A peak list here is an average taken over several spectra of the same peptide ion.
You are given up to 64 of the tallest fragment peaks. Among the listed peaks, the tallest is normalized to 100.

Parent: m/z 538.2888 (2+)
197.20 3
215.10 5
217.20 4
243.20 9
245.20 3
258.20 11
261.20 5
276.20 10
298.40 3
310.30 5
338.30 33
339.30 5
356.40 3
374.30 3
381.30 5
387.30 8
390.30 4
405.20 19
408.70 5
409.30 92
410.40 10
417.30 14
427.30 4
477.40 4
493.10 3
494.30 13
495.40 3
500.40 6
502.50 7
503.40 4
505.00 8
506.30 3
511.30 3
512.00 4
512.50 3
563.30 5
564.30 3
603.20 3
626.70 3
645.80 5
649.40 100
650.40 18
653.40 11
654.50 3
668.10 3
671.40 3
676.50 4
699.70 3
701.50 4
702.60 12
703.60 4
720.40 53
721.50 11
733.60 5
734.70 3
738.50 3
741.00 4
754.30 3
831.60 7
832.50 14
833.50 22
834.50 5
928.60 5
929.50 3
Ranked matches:
  ELLALMEEK: 0.99
Modified residues: none
Calculated monoisotopic mass: 1074.5631 Da
Protein: Orotidine 5'-phosphate decarboxylase (ura4, P14965)
Protein's organism: Schizosaccharomyces pombe
Ion assignments: 276.20 = y2, 405.20 = y3, 649.40 = y5, 720.40 = y6, 833.50 = y7, 417.30 = y7++, 243.20 = b2, 356.40 = b3, 427.30 = b4, 671.40 = b6, 258.20 = y2-H2O, 387.30 = y3-H2O, 928.60 = y8-H2O, 338.30 = b3-H2O, 409.30 = b4-H2O, 653.40 = b6-H2O, 215.10 = a2, 410.40 = b4-H2O isotope, 650.40 = y5 isotope, 654.50 = b6-H2O isotope, 721.50 = y6 isotope, 834.50 = y7 isotope

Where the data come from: Source species: Schizosaccharomyces pombe. Method used for fragmentation: CID. Low-resolution MS/MS; allow 0.5 m/z on fragment masses.